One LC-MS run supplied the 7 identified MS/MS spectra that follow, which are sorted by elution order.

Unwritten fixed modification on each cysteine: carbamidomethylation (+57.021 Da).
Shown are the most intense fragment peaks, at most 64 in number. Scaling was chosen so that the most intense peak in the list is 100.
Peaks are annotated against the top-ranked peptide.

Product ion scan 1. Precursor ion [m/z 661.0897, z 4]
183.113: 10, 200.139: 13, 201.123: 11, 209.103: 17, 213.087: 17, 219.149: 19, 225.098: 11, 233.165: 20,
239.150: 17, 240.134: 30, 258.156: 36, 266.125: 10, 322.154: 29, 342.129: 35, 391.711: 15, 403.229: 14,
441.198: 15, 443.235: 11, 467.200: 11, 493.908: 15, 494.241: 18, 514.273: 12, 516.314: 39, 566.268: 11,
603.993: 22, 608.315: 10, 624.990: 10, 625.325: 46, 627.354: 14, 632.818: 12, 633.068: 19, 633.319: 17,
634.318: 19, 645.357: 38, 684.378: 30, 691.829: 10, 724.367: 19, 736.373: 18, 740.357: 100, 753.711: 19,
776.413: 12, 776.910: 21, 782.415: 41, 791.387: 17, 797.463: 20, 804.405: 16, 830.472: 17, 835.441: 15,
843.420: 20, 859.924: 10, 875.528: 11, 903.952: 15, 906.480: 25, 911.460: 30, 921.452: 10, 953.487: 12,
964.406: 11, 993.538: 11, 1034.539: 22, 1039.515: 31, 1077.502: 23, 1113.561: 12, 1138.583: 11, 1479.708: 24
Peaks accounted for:
403.229: y3
516.314: y4
645.357: y5
782.415: y6
391.711: y6²⁺
911.460: y7
1039.515: y8
1138.583: y9
634.318: y10²⁺
691.829: y11²⁺
1479.708: y12
740.357: y12²⁺
493.908: y12³⁺
804.405: y13²⁺
903.952: y15²⁺
953.487: y16²⁺
724.367: y18³⁺
791.387: y20³⁺
843.420: y22³⁺
632.818: y22⁴⁺
608.315: b6
736.373: b7
835.441: b8
906.480: b9
1034.539: b10
859.924: y14-NH3²⁺
921.452: b17-H2O²⁺
213.087: internal PD
225.098: internal SH
266.125: internal HQ
342.129: internal PDE
441.198: internal PDEV
467.200: internal NSHQ
494.241: y12³⁺ iso1
633.068: y22⁴⁺ iso1
633.319: y22⁴⁺ iso2
First choice: LGVNSHQVAQKPDEVQEHELLDR
Conf.: 99%

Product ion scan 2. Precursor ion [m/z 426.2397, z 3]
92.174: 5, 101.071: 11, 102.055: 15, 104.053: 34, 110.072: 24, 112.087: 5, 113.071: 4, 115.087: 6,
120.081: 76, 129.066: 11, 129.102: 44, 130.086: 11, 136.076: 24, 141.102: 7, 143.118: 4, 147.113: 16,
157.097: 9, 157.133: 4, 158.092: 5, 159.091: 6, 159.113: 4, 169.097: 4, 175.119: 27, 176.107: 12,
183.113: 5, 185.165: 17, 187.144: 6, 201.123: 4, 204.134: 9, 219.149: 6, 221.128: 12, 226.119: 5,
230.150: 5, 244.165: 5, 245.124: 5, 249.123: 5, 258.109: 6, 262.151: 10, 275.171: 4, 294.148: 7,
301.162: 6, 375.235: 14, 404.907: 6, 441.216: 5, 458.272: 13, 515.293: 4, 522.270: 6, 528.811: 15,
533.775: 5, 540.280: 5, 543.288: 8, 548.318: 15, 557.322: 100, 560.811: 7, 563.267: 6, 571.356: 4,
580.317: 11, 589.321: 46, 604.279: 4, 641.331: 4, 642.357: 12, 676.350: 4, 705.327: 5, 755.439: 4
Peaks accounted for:
175.119: y1
262.151: y2
375.235: y3
522.270: y4
560.811: y9²⁺
589.321: y10²⁺
157.097: b2
642.357: b6
755.439: b7
158.092: y1-NH3
245.124: y2-NH3
458.272: y4-CH4SO
571.356: y5-CH4SO
528.811: y9-CH4SO²⁺
557.322: y10-CH4SO²⁺
580.317: y10-H2O²⁺
226.119: b3-H2O
543.288: b10-NH3²⁺
129.102: a2
404.907: parent-CH4SO³⁺
301.162: internal GSR
102.055: Imm-E
104.053: Imm-M
112.087: Imm-R-NH3
First choice: VGSRLELM(+15.99)LSR
Conf.: 99%

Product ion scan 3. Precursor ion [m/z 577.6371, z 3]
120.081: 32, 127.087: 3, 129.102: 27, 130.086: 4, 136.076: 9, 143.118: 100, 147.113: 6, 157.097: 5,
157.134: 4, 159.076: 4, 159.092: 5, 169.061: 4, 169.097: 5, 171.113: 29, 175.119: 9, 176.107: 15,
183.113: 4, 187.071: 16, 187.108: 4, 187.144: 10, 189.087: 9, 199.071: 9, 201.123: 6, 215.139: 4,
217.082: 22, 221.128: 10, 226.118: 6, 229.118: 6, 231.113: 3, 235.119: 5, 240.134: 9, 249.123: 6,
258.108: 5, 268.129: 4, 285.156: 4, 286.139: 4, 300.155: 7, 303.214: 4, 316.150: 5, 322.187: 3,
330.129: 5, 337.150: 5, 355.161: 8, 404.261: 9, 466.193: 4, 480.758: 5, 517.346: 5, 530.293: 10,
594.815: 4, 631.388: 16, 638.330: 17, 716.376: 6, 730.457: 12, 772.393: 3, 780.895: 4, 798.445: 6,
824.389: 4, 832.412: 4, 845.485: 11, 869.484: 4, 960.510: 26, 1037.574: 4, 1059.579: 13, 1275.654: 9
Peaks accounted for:
147.113: y1
303.214: y2
404.261: y3
517.346: y4
631.388: y5
730.457: y6
845.485: y7
960.510: y8
480.758: y8²⁺
1059.579: y9
530.293: y9²⁺
594.815: y10²⁺
1275.654: y11
638.330: y11²⁺
716.376: y13²⁺
780.895: y14²⁺
171.113: b2
300.155: b3
129.102: y1-H2O
130.086: y1-NH3
143.118: a2
157.097: internal GV
159.076: internal EG-CO
169.061: internal EG-H2O
169.097: internal VS-H2O
187.071: internal EG
187.108: internal VS
187.144: internal IT-CO
189.087: internal SE-CO
199.071: internal SE-H2O
201.123: internal EV-CO
215.139: internal IT
217.082: internal SE
229.118: internal EV
268.129: internal EGV-H2O
286.139: internal EGV
316.150: internal VSE
330.129: internal VDD
First choice: GIEGVSEVDDVNITRK
Conf.: 99%

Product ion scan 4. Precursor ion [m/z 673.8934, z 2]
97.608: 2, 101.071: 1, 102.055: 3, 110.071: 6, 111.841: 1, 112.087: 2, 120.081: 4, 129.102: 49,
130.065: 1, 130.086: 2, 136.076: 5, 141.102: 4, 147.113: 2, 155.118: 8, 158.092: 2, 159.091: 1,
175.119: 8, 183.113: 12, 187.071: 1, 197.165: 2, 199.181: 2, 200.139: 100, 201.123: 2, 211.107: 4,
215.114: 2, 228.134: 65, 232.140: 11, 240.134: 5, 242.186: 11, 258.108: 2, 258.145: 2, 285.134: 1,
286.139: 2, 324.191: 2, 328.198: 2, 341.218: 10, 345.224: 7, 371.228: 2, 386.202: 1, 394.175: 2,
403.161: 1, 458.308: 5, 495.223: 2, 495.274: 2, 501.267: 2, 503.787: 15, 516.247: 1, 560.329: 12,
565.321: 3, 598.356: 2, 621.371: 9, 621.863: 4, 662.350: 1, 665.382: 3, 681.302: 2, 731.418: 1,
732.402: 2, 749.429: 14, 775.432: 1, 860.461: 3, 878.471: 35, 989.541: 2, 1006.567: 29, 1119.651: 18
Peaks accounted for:
175.119: y1
232.140: y2
345.224: y3
458.308: y4
621.371: y5
749.429: y6
878.471: y7
1006.567: y8
503.787: y8²⁺
1119.651: y9
560.329: y9²⁺
228.134: b2
341.218: b3
598.356: b5
158.092: y1-NH3
215.114: y2-NH3
328.198: y3-NH3
732.402: y6-NH3
860.461: y7-H2O
989.541: y8-NH3
495.274: y8-NH3²⁺
211.107: b2-NH3
324.191: b3-NH3
200.139: a2
665.382: parent-NH3²⁺
240.134: internal KE-H2O
242.186: internal IK
258.108: internal EQ
258.145: internal KE
371.228: internal IKE
386.202: internal KEQ
101.071: Imm-Q
102.055: Imm-E
112.087: Imm-R-NH3
136.076: Imm-Y
First choice: NIIKEQYLLGR
Conf.: 99%

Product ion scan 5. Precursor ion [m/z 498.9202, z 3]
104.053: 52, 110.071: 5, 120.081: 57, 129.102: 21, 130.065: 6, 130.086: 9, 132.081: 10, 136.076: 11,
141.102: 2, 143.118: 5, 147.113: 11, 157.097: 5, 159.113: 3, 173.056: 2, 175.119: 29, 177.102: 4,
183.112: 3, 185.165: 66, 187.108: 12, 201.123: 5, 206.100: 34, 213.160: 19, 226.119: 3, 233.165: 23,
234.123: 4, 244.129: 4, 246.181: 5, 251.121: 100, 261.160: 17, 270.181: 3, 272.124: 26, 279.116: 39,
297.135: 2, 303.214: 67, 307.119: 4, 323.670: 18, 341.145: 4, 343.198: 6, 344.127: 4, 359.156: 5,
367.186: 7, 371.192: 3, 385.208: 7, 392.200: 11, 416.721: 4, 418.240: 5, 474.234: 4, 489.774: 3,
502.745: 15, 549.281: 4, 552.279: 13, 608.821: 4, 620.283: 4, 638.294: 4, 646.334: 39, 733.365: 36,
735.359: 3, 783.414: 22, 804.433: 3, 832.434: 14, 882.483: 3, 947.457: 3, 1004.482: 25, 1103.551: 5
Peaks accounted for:
175.119: y1
303.214: y2
418.240: y3
549.281: y4
646.334: y5
323.670: y5²⁺
733.365: y6
367.186: y6²⁺
832.434: y7
416.721: y7²⁺
947.457: y8
474.234: y8²⁺
1004.482: y9
502.745: y9²⁺
1103.551: y10
552.279: y10²⁺
608.821: y11²⁺
279.116: b2
392.200: b3
251.121: a2
129.102: internal VG-CO
157.097: internal VG
159.113: internal VS-CO
173.056: internal GD
185.165: internal LV-CO
187.108: internal VS
213.160: internal LV
233.165: internal FL-CO
244.129: internal DK
261.160: internal FL
270.181: internal LVG
272.124: internal VGD
344.127: internal PMD
359.156: internal GDVS
371.192: internal VGDV
385.208: internal LVGD
104.053: Imm-M
120.081: Imm-F
First choice: MFLVGDVSPMDKR
Conf.: 99%

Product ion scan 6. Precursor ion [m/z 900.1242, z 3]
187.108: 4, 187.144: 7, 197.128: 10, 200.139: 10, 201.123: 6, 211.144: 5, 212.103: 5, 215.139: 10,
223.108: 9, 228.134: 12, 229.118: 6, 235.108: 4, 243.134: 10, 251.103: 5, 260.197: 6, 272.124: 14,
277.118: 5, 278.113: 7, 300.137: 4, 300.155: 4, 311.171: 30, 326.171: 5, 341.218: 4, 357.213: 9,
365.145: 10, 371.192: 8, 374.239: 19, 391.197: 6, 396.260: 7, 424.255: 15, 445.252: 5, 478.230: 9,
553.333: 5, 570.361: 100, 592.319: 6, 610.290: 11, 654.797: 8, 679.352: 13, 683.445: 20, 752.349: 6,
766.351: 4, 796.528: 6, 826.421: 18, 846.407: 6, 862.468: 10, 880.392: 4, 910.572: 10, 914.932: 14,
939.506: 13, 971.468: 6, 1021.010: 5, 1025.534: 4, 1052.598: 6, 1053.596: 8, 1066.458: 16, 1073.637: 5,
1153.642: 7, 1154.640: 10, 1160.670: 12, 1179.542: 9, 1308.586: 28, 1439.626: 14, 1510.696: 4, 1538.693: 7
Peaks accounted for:
260.197: y2
374.239: y3
570.361: y5
683.445: y6
796.528: y7
910.572: y8
1073.637: y9
1160.670: y10
766.351: b6
880.392: b7
1066.458: b9
1179.542: b10
1308.586: b11
654.797: b11²⁺
1439.626: b12
1538.693: b13
357.213: y3-NH3
553.333: y5-NH3
1510.696: a13
187.108: internal VS
197.128: internal PV
200.139: internal NL-CO
211.144: internal IP
215.139: internal EL-CO
223.108: internal SY-CO
228.134: internal NL
243.134: internal EL
251.103: internal SY
277.118: internal FE
278.113: internal YN
300.155: internal GEL
311.171: internal PVN
341.218: internal NLI
365.145: internal SYN
391.197: internal YNL
424.255: internal IPVN
478.230: internal SYNL
First choice: ADFEFRNGELEMVSYNLIPVNLK
Conf.: 99%

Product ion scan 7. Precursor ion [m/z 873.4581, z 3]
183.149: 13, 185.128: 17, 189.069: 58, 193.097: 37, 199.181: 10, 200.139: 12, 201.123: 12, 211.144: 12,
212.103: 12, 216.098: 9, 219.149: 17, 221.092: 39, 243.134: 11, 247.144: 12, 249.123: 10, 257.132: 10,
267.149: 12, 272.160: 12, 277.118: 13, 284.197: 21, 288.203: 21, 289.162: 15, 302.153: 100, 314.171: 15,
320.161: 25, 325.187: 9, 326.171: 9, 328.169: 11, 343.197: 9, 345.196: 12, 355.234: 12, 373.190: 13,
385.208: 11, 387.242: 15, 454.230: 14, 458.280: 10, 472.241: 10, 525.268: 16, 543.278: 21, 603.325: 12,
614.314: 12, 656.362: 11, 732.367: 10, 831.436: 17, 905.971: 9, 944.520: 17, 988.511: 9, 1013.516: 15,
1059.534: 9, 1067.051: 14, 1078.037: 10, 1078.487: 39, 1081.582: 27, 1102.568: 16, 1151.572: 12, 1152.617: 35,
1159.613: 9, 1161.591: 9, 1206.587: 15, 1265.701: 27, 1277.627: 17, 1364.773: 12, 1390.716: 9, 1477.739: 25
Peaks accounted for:
1078.487: y10
1206.587: y11
1277.627: y12
1390.716: y13
1477.739: y14
831.436: y16²⁺
1067.051: y21²⁺
1102.568: y22²⁺
189.069: b2
302.153: b3
272.160: internal LAS
284.197: internal GLL
314.171: internal ALE
343.197: internal LASA
355.234: internal GLLA
385.208: internal ALEA
543.278: internal PSKTE
First choice: MGLLASALEAAISLAKPSKTEESTAE
Conf.: 90%
Another precursor seems to contribute: GYVFESQTDTEVIAHLVEWELR (3+), giving b2 221.092, y2 288.203, b3 320.161, y4 603.325, y5 732.367, y7 944.520, y8 1081.582, y9 1152.617, y10 1265.701, y11 1364.773

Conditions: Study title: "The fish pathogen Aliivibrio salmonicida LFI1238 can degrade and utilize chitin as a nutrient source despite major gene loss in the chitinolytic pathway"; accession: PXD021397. In terms of species, the sample is from Aliivibrio salmonicida LFI1238. Experimental condition: strain: LFI1238; medium: minimal medium with 1% beta-chitin as sole carbon source; time: mid-exponential phase. Proteins were proteolysed with trypsin. Precursors were fragmented using HCD; instrument: Q Exactive.